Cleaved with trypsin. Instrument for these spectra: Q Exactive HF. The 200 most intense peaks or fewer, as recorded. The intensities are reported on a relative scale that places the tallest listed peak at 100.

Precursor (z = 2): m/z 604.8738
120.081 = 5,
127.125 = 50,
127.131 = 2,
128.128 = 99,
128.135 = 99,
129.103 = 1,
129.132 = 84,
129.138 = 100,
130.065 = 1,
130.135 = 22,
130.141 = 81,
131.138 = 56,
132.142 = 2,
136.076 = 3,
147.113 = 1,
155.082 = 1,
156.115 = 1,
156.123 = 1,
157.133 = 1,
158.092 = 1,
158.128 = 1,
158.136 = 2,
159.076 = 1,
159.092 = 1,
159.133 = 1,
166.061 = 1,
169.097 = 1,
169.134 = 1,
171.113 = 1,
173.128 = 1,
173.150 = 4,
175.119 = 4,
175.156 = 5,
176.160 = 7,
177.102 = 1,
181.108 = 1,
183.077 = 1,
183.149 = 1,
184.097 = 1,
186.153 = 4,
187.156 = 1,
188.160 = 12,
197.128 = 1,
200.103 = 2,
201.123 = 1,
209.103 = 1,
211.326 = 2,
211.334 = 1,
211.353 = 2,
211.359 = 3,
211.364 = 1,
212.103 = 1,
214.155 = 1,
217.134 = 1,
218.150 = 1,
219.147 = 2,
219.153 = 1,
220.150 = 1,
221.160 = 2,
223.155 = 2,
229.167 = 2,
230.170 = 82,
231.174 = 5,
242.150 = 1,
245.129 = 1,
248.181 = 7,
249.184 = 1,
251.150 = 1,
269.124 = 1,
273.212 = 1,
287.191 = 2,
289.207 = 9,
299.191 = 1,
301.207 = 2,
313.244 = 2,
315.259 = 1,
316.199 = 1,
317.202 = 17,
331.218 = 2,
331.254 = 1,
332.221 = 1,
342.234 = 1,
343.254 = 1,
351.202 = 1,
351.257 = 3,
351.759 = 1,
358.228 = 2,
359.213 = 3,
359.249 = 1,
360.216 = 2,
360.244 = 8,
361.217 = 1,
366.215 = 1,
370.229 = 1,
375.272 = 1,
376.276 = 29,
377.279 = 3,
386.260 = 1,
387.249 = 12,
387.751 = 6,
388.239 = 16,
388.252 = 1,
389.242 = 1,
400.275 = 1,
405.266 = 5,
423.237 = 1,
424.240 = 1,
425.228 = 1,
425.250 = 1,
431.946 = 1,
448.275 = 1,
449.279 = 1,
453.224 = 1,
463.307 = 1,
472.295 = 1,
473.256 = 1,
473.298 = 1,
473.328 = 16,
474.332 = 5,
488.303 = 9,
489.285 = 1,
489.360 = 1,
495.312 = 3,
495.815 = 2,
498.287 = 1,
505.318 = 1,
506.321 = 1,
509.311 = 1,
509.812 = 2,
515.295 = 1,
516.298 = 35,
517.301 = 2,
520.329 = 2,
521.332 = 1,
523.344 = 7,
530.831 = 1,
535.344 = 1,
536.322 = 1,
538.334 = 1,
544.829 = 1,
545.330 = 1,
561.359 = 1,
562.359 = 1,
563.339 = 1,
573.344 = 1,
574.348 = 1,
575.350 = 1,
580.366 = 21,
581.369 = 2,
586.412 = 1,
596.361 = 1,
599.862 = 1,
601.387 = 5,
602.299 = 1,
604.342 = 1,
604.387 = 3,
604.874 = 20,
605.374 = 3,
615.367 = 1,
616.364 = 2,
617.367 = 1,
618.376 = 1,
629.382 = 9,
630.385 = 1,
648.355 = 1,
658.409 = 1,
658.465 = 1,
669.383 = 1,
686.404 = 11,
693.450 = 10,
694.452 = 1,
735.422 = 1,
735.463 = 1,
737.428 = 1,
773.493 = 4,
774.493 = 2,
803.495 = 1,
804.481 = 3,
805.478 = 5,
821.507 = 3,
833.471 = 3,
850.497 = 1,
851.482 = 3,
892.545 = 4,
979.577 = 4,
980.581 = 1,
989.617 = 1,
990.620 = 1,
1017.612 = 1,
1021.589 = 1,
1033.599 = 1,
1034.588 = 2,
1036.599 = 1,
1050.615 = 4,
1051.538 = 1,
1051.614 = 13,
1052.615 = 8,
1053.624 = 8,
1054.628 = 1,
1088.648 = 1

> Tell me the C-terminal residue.
Lysine, K.

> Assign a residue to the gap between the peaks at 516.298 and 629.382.
Gap 113.084: leucine or isoleucine (L/I), residue mass 113.084.

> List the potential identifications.
1. [TMT6plex]-SAQLGFK[TMT6plex] (secure, 99%)

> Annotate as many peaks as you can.
reporter ion: 129.138
reporter ion: 128.135
reporter ion: 128.128
reporter ion: 129.132
cleaved tag: 230.170
reporter ion: 130.141
reporter ion: 131.138
reporter ion: 127.125
b(3): 516.298
y(1): 376.276
reporter ion: 130.135
y(3): 580.366
prec²⁺: 604.874
b(1): 317.202
b(2): 388.239
b(5): 686.404
y(4): 693.450
a(3): 488.303
b(4): 629.382
a(1): 289.207
a(2): 360.244
y(2): 523.344
imm. F: 120.081
cleaved tag M+1: 231.174
a(4): 601.387
a(6): 805.478
y(6): 892.545
y(5)-NH3: 804.481
y(1) M+1: 377.279
prec²⁺ M+1: 605.374
b(6): 833.471
y(5): 821.507
internal-AQ: 200.103
reporter ion M+1: 132.142
b(3) M+1: 517.301
y(3) M+1: 581.369
reporter ion: 127.131
b(2)-H2O: 370.229
y(3)-NH3: 563.339
y(1)-NH3: 359.249
internal-QL: 242.150
b(5)-NH3: 669.383
a(5): 658.409
prec-NH3²⁺: 596.361
b(4) M+1: 630.385
b(3)-H2O: 498.287
internal-QL-CO: 214.155
b(2) M+1: 389.242
y(3)-H2O: 562.359
internal-LG: 171.113
y(4) M+1: 694.452

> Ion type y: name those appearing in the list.
y1, y2, y3, y4, y5 and y6.

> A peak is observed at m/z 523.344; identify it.
m/z 523.344 represents y(2), namely the last 2 residues (FK), charge 1+.

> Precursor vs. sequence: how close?
Compared with the calculated m/z (604.8738), the error amounts to 0.0 ppm.

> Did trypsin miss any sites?
There are none.